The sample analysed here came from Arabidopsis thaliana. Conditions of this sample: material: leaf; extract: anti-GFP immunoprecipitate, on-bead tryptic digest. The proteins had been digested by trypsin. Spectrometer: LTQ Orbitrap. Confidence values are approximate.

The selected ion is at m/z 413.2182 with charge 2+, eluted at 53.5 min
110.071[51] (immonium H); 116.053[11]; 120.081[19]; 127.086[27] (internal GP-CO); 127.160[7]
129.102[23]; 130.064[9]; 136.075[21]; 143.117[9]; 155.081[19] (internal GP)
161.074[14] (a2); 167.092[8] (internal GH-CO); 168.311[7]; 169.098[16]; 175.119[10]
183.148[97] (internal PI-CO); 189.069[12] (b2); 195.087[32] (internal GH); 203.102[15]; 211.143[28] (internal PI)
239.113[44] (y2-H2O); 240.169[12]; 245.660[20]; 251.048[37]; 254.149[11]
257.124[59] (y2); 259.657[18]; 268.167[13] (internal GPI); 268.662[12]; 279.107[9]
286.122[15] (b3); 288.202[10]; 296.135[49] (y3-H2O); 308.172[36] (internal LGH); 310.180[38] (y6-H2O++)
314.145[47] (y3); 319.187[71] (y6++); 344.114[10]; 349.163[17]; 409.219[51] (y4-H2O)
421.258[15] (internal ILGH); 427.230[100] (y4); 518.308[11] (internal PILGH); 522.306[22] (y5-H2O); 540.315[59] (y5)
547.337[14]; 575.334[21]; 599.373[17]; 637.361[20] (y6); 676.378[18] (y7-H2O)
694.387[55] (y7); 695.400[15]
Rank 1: MGPILGHT
Probability: 0.99
Lower-ranked matches: nothing close
Elemental formula: C36H60N10O10S | Theoretical neutral mass: 824.4215 Da | Precursor mass error: +0.5 ppm | Bond coverage: 6 of 7 | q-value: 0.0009 | Cleavage: one end was not made by the enzyme | Residues whose order the peaks leave open: H7-T8